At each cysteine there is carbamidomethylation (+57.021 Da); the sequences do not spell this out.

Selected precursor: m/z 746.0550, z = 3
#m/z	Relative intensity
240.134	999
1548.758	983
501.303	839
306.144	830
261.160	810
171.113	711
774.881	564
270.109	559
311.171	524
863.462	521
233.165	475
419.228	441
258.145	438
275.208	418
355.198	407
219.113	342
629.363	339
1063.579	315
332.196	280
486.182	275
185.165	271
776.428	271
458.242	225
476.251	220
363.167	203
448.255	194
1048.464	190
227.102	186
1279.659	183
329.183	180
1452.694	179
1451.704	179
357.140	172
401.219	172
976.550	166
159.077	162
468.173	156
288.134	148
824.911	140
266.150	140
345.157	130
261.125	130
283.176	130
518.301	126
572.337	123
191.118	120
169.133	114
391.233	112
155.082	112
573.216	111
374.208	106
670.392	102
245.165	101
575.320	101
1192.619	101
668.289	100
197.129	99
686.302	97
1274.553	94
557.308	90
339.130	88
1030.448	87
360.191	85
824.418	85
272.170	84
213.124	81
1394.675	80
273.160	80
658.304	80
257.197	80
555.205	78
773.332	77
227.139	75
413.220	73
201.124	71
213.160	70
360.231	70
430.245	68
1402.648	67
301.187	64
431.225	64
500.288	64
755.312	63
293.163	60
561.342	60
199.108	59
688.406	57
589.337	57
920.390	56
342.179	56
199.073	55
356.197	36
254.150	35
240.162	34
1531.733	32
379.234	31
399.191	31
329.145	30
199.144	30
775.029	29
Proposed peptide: GISAFLVPGDSESLSFGAPEKK, probability 99%
Modified residues: none
Molecular formula: C101H158N24O33
Calculated monoisotopic mass: 2235.1423 Da
Cleavages seen: 18 of 21
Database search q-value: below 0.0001
Measured neutral mass: 2235.143 Da
Matched peaks: 240.13 is b3-H2O+, 1548.76 is y15+, 501.30 is y4+, 306.14 is int(SAF), 261.16 is int(FL), 171.11 is b2+, 774.88 is y15++, 270.11 is int(PGD), 311.17 is b4-H2O+, 863.46 is y8+, 233.17 is int(FL-CO), 419.23 is int(ISAF), 258.15 is b3+, 275.21 is y2+, 355.20 is int(PEK), 219.11 is int(AF), 629.36 is y6+, 1063.58 is y10+, 332.20 is int(AFL), 486.18 is int(PGDSE), 185.17 is int(LV-CO), 776.43 is y7+, 458.24 is b5-H2O+, 476.25 is b5+, 363.17 is int(SFGA), 448.26 is a5+, 227.10 is int(PE), 1279.66 is y12+, 329.18 is b4+, 1451.70 is y14+, 357.14 is int(PGDS), 976.55 is y9+, 159.08 is int(SA), 288.13 is int(SAF-H2O), 572.34 is y5+, 191.12 is int(AF-CO), 169.13 is int(VP-CO), 155.08 is int(PG), 573.22 is int(PGDSES), 670.39 is b7-H2O+, 1192.62 is y11+, 197.13 is int(VP), 824.42 is y16++, 1394.68 is y13+, 257.20 is y2-H2O+, 201.12 is int(IS), 213.16 is int(LV), 360.23 is int(FLV), 301.19 is a4+, 561.34 is a6+, 199.11 is int(PE-CO), 688.41 is b7+, 589.34 is b6+, 254.15 is int(VPG), 1531.73 is y15-NH3+

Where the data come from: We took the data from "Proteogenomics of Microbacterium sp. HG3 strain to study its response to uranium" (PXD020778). This one is from Microbacterium sp. Cleaved with trypsin. Mass spectrometer used: Q Exactive HF.